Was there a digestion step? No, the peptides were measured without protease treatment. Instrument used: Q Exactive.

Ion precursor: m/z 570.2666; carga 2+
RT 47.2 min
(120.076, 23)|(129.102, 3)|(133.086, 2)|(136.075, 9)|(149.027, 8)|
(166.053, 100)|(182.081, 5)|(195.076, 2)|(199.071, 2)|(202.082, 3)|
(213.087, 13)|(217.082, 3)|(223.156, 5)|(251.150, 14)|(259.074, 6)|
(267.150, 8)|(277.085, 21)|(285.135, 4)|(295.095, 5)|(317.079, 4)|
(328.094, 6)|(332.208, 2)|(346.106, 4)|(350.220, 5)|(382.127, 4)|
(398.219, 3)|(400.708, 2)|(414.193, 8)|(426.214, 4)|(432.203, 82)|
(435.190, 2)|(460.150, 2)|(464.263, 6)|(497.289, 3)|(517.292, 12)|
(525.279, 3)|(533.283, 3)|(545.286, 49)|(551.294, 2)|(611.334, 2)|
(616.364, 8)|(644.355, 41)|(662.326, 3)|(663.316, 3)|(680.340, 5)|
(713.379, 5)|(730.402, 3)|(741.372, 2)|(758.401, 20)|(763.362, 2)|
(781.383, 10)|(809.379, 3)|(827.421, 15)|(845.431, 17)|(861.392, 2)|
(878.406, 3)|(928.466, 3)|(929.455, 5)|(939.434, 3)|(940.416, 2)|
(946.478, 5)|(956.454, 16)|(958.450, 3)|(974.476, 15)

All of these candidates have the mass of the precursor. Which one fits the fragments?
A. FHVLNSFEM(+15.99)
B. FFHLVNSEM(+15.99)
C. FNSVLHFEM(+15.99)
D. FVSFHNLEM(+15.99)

It's B: FFHLVNSEM(+15.99). How many b and y ions match? 7 for A, 9 for B, 5 for C and 4 for D.

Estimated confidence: 0.99
Ion assignments:
166.053  y1
432.203  b3
545.286  b4
644.355  b5
277.085  y2-H2O
758.401  b6
845.431  b7
956.454  b8-H2O
974.476  b8
827.421  b7-H2O
251.150  int(HL)
517.292  a4
781.383  y7-CH4SO
414.193  b3-H2O
616.364  a5
267.150  a2
464.263  int(HLVN)
350.220  int(HLV)
223.156  int(HL-CO)
946.478  a8
295.095  y2
285.135  int(FH)
382.127  y3
398.219  int(FHL)
202.082  int(NS)
730.402  a6
217.082  int(SE)
497.289  int(FHLV)
741.372  b6-NH3
199.071  int(SE-H2O)